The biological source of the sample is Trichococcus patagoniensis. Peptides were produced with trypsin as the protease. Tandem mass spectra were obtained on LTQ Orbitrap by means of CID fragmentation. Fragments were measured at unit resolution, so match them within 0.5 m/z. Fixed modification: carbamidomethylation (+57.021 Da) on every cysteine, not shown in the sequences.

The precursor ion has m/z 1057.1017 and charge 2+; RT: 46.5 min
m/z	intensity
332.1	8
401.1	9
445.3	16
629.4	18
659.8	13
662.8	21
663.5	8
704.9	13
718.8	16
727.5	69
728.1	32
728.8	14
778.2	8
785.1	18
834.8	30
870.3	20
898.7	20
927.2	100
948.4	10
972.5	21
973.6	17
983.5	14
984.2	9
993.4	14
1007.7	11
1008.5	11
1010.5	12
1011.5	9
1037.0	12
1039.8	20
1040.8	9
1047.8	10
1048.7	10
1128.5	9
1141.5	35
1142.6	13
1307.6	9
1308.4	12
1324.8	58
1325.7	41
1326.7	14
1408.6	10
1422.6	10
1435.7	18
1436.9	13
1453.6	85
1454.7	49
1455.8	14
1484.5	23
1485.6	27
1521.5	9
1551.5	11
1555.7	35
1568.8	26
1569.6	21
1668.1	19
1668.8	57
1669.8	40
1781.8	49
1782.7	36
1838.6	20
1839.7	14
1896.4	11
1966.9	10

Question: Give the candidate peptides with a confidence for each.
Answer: FIGGAVDEPVRPFVAILGGAK
Certainty: 99%

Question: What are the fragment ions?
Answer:
y19²⁺	927.2
y14	1453.6
y14²⁺	727.5
y13	1324.8
b16	1668.8
y14+i	1454.7
b17	1781.8
y13+i	1325.7
b16+i	1669.8
b17+i	1782.7
b11	1141.5
b15	1555.7
y16²⁺ or b16²⁺	834.8
y15	1568.8
b14	1484.5
y10	972.5
y13²⁺	662.8
y18²⁺	898.7
y16	1668.1
y14-H2O	1435.7
y7	629.4
y15²⁺	785.1
y5	445.3
y20²⁺	983.5
y14-H2O+i	1436.9
b11+i	1142.6
b19²⁺	948.4
b20	1966.9
prec-H2O²⁺	1047.8
y11	1128.5
y13-NH3	1307.6
y4	332.1